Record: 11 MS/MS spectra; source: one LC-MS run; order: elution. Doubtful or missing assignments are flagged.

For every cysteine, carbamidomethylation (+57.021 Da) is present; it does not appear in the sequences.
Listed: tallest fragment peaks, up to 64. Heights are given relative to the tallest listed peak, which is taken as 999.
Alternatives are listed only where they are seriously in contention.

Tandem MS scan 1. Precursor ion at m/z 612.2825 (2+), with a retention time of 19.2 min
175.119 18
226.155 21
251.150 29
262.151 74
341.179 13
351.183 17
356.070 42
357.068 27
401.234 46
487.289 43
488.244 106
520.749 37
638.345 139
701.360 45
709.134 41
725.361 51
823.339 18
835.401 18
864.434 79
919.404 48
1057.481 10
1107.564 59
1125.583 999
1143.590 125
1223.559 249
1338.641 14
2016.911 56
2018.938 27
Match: LMRPAS[Phospho]PESR
Match confidence: 90%
Mods: phosphorylation on S6
Intensity explained: 32%
Cleavages seen: 4 of 9
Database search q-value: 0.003
Measured neutral mass: 1222.550 Da
What each peak is:
m/z 175.119: y1
m/z 262.151: y2
m/z 401.234: b3
m/z 488.244: y4
m/z 638.345: b6-H3PO4
m/z 725.361: y7-H3PO4
m/z 823.339: y7
m/z 864.434: b8-H3PO4
m/z 1223.559: parent

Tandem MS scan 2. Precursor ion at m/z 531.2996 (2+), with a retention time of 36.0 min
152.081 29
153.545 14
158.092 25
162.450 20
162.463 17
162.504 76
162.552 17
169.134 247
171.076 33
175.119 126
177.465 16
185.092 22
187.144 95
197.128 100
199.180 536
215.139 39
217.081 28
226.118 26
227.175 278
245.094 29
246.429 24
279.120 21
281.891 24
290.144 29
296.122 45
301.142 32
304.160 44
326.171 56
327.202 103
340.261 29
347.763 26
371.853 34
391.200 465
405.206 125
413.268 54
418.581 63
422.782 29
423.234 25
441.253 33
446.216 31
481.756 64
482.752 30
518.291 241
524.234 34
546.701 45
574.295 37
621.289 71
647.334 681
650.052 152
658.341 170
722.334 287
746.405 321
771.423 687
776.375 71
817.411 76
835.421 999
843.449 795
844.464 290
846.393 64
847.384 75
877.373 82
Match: IILTTEPM[Oxidation]K
Match confidence: 90%
Mods: oxidation on M8
Intensity explained: 44%
Cleavages seen: 4 of 8
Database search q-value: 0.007
Measured neutral mass: 1060.585 Da
What each peak is:
m/z 199.180: a2
m/z 227.175: b2
m/z 327.202: y3-CH4SO
m/z 340.261: b3
m/z 391.200: y3
m/z 621.289: y5
m/z 658.341: y6-CH4SO
m/z 722.334: y6
m/z 771.423: y7-CH4SO
m/z 817.411: y7-H2O
m/z 835.421: y7

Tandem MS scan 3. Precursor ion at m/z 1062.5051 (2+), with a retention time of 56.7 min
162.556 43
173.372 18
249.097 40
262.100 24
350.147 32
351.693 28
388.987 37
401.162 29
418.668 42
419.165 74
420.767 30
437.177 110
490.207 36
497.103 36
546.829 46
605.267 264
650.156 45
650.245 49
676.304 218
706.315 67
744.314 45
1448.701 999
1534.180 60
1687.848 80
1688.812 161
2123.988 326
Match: [Gln->pyro-Glu]-QHTSPAAPTTSTAALAQEACK
Match confidence: 90%
Mods: cyclisation to pyroglutamate on the N-terminus
Intensity explained: 75%
Cleavages seen: 6 of 20
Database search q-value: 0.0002
Measured neutral mass: 2122.996 Da
What each peak is:
m/z 249.097: b2
m/z 350.147: b3
m/z 419.165: b4-H2O
m/z 437.177: b4
m/z 605.267: b6
m/z 676.304: b7
m/z 706.315: y6
m/z 1448.701: y14
m/z 1687.848: y17
m/z 2123.988: parent

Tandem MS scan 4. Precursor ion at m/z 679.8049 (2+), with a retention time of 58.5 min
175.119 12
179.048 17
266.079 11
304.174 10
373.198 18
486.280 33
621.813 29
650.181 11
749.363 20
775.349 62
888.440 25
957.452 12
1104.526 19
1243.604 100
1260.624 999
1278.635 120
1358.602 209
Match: RFS[Phospho]LPSGNMNR
Match confidence: 90%
Mods: phosphorylation on S3
Intensity explained: 24%
Cleavages seen: 4 of 10
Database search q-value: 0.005
Measured neutral mass: 1357.595 Da
What each peak is:
m/z 175.119: y1
m/z 304.174: b2
m/z 373.198: b3-H3PO4
m/z 486.280: b4-H3PO4
m/z 775.349: y7
m/z 888.440: y8
m/z 957.452: y9-H3PO4
m/z 1104.526: y10-H3PO4
m/z 1358.602: parent

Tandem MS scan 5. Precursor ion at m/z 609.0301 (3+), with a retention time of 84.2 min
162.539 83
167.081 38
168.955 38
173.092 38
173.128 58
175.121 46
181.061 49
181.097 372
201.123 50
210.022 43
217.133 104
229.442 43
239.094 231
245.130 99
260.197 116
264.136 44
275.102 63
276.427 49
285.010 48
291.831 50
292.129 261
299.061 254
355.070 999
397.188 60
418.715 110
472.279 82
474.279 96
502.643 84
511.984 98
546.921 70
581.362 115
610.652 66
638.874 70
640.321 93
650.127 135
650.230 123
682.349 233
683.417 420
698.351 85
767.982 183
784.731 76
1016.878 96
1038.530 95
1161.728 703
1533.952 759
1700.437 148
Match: YQPFKPLHTGGIIILK
Match confidence: 60%
Measured neutral mass: 1824.068 Da
What each peak is:
m/z 260.197: y2
m/z 264.136: a2
m/z 275.102: b2-NH3
m/z 292.129: b2
m/z 511.984: y14^3+
m/z 581.362: y11^2+
m/z 1161.728: y11
m/z 1533.952: y14

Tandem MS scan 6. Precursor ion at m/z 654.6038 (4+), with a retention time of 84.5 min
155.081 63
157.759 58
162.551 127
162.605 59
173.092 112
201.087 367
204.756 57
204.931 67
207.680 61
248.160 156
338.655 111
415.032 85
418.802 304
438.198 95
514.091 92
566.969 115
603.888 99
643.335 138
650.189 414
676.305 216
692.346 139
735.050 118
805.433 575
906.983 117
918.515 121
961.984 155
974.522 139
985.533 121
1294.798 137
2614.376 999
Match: AEIVKESGNKEIYVHILDLSETK
Match confidence: 90%
Mods: none
Intensity explained: 29%
Cleavages seen: 6 of 22
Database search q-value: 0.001
Measured neutral mass: 2614.386 Da
What each peak is:
m/z 173.092: a2
m/z 201.087: b2
m/z 248.160: y2
m/z 692.346: y6
m/z 735.050: y19^3+
m/z 805.433: y7
m/z 918.515: y8

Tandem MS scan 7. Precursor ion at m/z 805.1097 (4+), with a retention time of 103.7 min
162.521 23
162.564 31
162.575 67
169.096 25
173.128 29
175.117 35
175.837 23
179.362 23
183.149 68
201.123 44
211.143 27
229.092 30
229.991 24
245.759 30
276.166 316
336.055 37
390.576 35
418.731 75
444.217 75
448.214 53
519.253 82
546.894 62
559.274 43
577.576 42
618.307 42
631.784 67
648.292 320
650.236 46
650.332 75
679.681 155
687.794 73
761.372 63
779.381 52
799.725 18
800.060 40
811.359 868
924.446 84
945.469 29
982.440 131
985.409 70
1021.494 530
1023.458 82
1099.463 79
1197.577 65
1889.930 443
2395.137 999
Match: SLSHTHSYS[Phospho]PITVESDFNNPLYEAGDTR
Match confidence: 45%
Lower-ranked matches: SLSHTHS[Phospho]YSPITVESDFNNPLYEAGDTR (confidence 15%); SLS[Phospho]HTHSYSPITVESDFNNPLYEAGDTR (confidence 10%); SLSHT[Phospho]HSYSPITVESDFNNPLYEAGDTR (confidence 5%)
Measured neutral mass: 3216.410 Da
What each peak is under the best match:
m/z 173.128: a2
m/z 175.117: y1
m/z 183.149: PI-CO internal
m/z 201.123: b2
m/z 211.143: PI internal
m/z 229.092: NN internal
m/z 276.166: y2
m/z 448.214: y4
m/z 519.253: y5
m/z 559.274: y10-H2O^2+
m/z 648.292: y6
m/z 761.372: b14-H3PO4^2+
m/z 811.359: y7
m/z 924.446: y8
m/z 982.440: b9-H3PO4
m/z 1021.494: y9

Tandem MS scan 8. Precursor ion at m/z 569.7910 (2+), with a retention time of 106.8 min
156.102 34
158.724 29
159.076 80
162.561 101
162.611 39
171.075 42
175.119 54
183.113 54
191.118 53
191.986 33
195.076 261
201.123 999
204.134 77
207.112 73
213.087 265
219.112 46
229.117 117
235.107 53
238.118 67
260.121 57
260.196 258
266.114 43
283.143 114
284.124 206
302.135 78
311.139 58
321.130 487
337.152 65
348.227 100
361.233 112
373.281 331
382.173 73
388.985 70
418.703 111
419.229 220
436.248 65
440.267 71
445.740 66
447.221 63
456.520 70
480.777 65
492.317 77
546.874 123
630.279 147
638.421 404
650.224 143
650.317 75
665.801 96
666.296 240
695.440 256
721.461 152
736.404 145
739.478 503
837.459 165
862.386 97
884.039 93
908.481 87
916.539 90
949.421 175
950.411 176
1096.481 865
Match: [Acetyl]-TSATS[Phospho]PVLLK
Match confidence: 99%
Mods: acetylation on the N-terminus and phosphorylation on S5
Intensity explained: 29%
Cleavages seen: 5 of 9
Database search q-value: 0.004
Measured neutral mass: 1137.567 Da
What each peak is:
m/z 213.087: b2-H2O
m/z 260.196: y2
m/z 284.124: b3-H2O
m/z 302.135: b3
m/z 373.281: y3
m/z 419.229: y7^2+
m/z 445.740: y8-H2O^2+
m/z 638.421: y6-H3PO4
m/z 736.404: y6
m/z 739.478: y7-H3PO4
m/z 837.459: y7
m/z 908.481: y8

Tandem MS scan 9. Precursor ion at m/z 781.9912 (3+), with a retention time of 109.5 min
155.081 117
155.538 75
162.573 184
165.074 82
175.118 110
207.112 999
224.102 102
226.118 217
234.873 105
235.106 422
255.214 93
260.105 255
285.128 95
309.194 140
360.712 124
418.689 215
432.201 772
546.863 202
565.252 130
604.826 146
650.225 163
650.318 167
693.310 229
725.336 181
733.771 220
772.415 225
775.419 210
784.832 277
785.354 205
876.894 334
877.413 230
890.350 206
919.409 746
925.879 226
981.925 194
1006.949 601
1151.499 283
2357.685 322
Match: SFMQAICEKYS[Phospho]PENFPCR
Match confidence: 99%
Mods: phosphorylation on S11
Intensity explained: 51%
Cleavages seen: 7 of 17
Measured neutral mass: 2342.952 Da
What each peak is:
m/z 175.118: y1
m/z 207.112: a2
m/z 235.106: b2
m/z 260.105: MQ internal
m/z 432.201: y3
m/z 693.310: y5
m/z 784.832: y12-H3PO4^2+
m/z 876.894: y14-H3PO4^2+
m/z 890.350: y13^2+
m/z 919.409: y7
m/z 925.879: y14^2+
m/z 1151.499: y9-H3PO4

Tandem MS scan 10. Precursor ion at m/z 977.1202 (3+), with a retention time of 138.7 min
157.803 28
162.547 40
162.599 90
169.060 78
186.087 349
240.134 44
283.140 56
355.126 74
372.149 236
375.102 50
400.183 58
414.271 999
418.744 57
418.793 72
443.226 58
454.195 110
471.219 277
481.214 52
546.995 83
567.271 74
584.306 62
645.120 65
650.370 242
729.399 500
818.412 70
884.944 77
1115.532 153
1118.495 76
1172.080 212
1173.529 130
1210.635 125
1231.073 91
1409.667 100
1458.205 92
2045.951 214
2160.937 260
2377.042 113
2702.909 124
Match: ANADVLALDNVMNNDKFTSS[Phospho]PSMPGLK
Match confidence: 65%
Lower-ranked matches: ANADVLALDNVMNNDKFTS[Phospho]SPSMPGLK (confidence 15%); ANADVLALDNVMNNDKFT[Phospho]SSPSMPGLK (confidence 10%)
Measured neutral mass: 2928.339 Da
What each peak is under the best match:
m/z 169.060: b2-NH3
m/z 186.087: b2
m/z 355.126: b4-NH3
m/z 372.149: b4
m/z 400.183: NADV internal
m/z 414.271: y4
m/z 443.226: y9-H3PO4^2+
m/z 454.195: b5-NH3
m/z 471.219: b5
m/z 567.271: b6-NH3
m/z 584.306: b6
m/z 729.399: y7
m/z 1173.529: y21^2+

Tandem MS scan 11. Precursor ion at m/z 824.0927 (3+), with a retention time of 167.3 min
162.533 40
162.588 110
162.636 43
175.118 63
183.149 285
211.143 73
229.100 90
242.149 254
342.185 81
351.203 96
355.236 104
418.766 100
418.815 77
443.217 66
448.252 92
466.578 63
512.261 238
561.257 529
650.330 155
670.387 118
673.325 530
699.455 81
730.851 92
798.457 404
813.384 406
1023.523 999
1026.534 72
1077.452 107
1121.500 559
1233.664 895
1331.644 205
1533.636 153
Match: LQLIAMQPMLPLPLAS[Phospho]PTANDR
Match confidence: 90%
Mods: phosphorylation on S16
Intensity explained: 82%
Cleavages seen: 9 of 21
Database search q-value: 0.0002
Measured neutral mass: 2469.256 Da
What each peak is:
m/z 175.118: y1
m/z 183.149: LP-CO internal
m/z 211.143: LP internal
m/z 229.100: PM internal
m/z 242.149: b2
m/z 342.185: PML internal
m/z 355.236: b3
m/z 512.261: y10-H3PO4^2+
m/z 561.257: y10^2+
m/z 670.387: b6
m/z 673.325: y6
m/z 798.457: b7
m/z 813.384: y8-H3PO4
m/z 1023.523: y10-H3PO4
m/z 1026.534: b9
m/z 1121.500: y10
m/z 1233.664: y12-H3PO4
m/z 1331.644: y12

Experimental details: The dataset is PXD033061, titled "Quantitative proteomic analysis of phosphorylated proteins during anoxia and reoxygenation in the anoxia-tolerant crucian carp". The sample analysed here came from Carassius carassius. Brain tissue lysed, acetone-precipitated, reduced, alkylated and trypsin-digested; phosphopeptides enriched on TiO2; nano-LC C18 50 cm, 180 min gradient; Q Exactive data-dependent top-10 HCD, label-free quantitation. The sample: material: brain; extract: phosphopeptides (TiO2 enrichment). Digestion was done with trypsin. These spectra were measured on Q Exactive.